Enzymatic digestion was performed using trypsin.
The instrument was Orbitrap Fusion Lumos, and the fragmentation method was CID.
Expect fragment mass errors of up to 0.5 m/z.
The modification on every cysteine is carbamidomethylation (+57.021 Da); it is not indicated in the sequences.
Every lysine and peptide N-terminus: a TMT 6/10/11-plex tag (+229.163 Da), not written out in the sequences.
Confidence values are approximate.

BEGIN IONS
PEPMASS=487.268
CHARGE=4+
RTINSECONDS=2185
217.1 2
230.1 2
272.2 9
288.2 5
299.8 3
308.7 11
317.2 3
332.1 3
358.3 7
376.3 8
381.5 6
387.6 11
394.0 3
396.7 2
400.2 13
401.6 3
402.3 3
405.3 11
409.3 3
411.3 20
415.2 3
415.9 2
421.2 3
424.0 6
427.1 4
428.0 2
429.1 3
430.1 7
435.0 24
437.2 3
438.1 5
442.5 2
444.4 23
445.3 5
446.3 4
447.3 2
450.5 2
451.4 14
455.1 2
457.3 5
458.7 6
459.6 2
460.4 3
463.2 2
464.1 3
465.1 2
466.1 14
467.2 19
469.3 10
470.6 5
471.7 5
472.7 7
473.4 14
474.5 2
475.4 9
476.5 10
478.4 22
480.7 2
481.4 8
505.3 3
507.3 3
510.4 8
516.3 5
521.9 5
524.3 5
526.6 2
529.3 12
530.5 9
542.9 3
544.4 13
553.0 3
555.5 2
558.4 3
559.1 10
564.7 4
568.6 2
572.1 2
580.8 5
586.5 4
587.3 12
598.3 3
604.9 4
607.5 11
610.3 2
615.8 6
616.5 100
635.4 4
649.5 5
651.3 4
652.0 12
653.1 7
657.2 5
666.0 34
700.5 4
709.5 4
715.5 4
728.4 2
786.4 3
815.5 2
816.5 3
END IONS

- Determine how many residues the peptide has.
  Its length is 15 residues.

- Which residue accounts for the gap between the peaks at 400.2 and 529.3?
  Observed difference: 129.1. Matching residue: glutamate (E). Residue mass: 129.0.

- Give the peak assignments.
  272.2 [y2] | 308.7 [y5++] | 400.2 [y3] | 444.4 [y8++ or b10+++] | 529.3 [y4] | 559.1 [b13+++] | 607.5 [b9-H2O++] | 616.5 [y5 or b9++] | 666.0 [b10++] | 715.5 [y6] | 786.4 [y7]

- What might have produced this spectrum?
  IM[Oxidation]VHPHVTAVSEQPR
Confidence in the match: 98%
Lower-ranked matches: none in contention

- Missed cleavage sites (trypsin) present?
  Missed sites: 0.

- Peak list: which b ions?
  b10 and b13.